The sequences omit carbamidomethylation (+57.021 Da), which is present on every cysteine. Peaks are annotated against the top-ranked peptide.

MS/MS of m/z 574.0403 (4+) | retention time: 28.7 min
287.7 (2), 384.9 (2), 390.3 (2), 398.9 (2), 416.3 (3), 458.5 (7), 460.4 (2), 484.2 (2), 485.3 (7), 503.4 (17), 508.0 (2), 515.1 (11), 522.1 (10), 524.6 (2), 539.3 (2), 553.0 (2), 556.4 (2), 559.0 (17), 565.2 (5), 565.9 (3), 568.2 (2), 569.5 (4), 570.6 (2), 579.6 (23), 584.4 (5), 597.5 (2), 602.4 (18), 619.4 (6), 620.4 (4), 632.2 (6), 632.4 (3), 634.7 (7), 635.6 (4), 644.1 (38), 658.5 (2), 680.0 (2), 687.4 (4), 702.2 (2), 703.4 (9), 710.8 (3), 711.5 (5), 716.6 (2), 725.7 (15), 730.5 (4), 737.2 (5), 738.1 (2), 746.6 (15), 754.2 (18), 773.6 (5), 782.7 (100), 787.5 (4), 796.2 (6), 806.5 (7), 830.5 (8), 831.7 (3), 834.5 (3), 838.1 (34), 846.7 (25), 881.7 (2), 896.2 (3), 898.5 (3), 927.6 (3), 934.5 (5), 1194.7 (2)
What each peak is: 515.1 = y8 2+, 579.6 = y9 2+, 644.1 = y10 2+, 725.7 = y11 2+, 754.2 = y12 2+, 782.7 = y13 2+, 522.1 = y13 3+, 846.7 = y14 2+, 896.2 = y15 2+, 416.3 = b4, 503.4 = b5, 602.4 = b6, 730.5 = b7, 787.5 = b8, 746.6 = b14 2+, 898.5 = y7-NH3, 485.3 = b5-H2O, 584.4 = b6-H2O
Best candidate: KTGESVQGGYEEINEEIVRR
Reliability: near certain, 99%
Competing matches: n/a
Share of listed intensity explained: 60% | Bond coverage: 10 of 19 | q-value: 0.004 | Neutral mass: 2292.132 Da | Stretches of unproven order: K1-E4, I13-N14, E15-R20

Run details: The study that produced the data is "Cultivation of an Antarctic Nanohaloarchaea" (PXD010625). Experimental condition: run type: fraction series; organism: Candidatus Nanohaloarchaeum antarcticus with Halorubrum lacusprofundi (enrichment co-culture); material: cells (whole cell protein extract); extract: SDS-PAGE gel slice, in-gel trypsin digest; fraction: gel slice 52-95 kDa. Protease for the digest: trypsin. Run on Orbitrap Fusion Lumos. Low-resolution MS/MS; allow 0.5 m/z on fragment masses.